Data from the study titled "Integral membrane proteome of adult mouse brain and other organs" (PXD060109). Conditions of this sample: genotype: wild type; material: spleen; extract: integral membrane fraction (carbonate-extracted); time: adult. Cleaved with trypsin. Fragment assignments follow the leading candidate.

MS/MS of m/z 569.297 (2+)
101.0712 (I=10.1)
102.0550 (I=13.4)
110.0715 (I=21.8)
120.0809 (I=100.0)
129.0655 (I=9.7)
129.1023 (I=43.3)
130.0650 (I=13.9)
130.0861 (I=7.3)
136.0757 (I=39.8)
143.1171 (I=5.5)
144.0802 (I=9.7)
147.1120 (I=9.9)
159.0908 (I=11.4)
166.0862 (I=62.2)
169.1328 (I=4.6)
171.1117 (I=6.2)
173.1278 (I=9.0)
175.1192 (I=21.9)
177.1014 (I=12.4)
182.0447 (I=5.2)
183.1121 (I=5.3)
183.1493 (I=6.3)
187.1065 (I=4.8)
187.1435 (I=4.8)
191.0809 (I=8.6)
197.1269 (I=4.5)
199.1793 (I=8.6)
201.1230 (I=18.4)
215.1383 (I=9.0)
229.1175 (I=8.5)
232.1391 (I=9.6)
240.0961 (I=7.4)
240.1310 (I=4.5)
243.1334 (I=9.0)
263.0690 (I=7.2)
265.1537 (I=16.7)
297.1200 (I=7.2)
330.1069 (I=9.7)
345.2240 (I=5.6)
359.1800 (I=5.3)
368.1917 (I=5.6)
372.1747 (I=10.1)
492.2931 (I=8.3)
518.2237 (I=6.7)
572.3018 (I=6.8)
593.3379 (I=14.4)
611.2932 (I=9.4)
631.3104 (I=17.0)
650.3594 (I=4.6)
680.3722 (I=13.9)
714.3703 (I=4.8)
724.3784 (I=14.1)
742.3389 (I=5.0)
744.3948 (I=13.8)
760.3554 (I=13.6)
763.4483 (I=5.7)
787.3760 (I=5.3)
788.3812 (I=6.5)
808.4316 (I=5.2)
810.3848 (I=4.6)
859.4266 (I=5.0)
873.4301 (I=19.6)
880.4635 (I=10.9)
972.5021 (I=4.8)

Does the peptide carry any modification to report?
No, nothing to report.

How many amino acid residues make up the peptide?
Residues: 9.

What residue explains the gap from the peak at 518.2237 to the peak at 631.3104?
Between the peaks lies a gap of 113.0867, matching leucine or isoleucine (L/I), for which the residue mass is 113.0841.

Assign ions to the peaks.
y1 +F = 166.09 | y2 +V = 265.15 | b4 = 518.22 | b5 +I = 631.31 | b6 +I = 744.39 | b7 +E = 873.43 | b8 +V = 972.50 | int. EEI = 372.17 | immonium E = 102.06 | immonium F = 120.08

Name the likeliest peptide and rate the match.
- MKEEIIEVF: 0.98

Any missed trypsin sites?
Missed cleavages: 1; C-terminal to K2.

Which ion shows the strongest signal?
At m/z 120.0809 the ion is immonium F, which denotes the immonium ion of phenylalanine.

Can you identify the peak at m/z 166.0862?
That's y1 at m/z 166.0862, in other words the last residue (F), charge 1+.

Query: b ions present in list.
b4, b5, b6, b7 and b8.